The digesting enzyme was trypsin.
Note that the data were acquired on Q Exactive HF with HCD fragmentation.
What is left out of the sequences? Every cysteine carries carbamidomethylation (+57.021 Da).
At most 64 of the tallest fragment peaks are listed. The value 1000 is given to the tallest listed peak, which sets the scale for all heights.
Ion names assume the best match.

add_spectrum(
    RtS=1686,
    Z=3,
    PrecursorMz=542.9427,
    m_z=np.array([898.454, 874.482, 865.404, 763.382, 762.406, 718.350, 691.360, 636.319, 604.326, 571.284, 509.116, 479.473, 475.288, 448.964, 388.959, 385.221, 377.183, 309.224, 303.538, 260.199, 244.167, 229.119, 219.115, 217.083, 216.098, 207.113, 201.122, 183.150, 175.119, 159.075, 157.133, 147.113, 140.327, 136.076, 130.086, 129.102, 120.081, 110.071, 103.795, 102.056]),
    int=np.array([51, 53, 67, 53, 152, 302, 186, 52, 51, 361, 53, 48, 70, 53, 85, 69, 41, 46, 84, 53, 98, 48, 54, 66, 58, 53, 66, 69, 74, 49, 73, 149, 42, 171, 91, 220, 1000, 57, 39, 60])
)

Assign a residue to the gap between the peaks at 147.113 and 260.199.
Measured gap 113.086 versus residue mass 113.084: a match to leucine or isoleucine (L/I).

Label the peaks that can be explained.
147.113 = y_1 +K, 260.199 = y_2 +I, 475.288 = y_4 +SQ, 604.326 = y_5 +E, 691.360 = y_6 +S, 762.406 = y_7 +A, 385.221 = b_3 +RID, 571.284 = b_5 +AD, 718.350 = b_6 +F, 865.404 = b_7 +F, 129.102 = y_1-H2O, 130.086 = y_1-NH3, 159.075 = internal AS, 201.122 = internal ID-CO, 216.098 = internal SQ, 217.083 = internal SE, 219.115 = internal FA, 229.119 = internal ID, 102.056 = imm E, 120.081 = imm F

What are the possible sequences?
RIDADFFASESQIK
Reliability: 0.99
Runners-up: nothing close

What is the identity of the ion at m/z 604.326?
The m/z 604.326 peak is y_5, meaning the last 5 residues (ESQIK), charge 1+.

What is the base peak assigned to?
The ion observed at m/z 120.081 is imm F. It represents the immonium ion of phenylalanine.